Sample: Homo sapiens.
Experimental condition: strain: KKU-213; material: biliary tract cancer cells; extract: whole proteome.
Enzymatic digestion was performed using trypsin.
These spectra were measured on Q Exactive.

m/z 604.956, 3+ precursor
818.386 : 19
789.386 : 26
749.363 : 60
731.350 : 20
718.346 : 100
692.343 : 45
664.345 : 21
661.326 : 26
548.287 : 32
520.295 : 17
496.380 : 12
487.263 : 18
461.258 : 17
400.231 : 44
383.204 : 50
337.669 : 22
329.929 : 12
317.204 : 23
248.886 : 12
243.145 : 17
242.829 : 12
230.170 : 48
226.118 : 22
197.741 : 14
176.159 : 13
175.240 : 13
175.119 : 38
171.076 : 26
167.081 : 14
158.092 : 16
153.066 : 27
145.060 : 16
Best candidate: [+229.1629]-SSGSGSGSTSAGSSSPGAR
Confidence in the match: 99%
Also possible: none found
Mods: a TMT 6/10/11-plex tag on the N-terminus; Formula: C66[13C]4H118N23[15N]O32; Share of listed intensity explained: 77%; Backbone bonds with an ion: 11 of 18; Organism: Homo sapiens; Cleavage: one end was not made by the enzyme; Residues the ladder does not order: S2-G3, G5-S6, S8-S10, P16-A18
Explained peaks: 175.12 [y1]; 400.23 [y4]; 487.26 [y5]; 661.33 [y7]; 718.35 [y8]; 789.39 [y9]; 317.20 [b1]; 461.26 [b3]; 548.29 [b4]; 692.34 [b6]; 749.36 [b7]; 158.09 [y1-17]; 383.20 [y4-17]; 731.35 [b7-18]; 818.39 [b8-18]; 520.30 [a4]; 664.35 [a6]; 145.06 [internal SG]; 226.12 [internal PGA]; 230.17 [intact tag]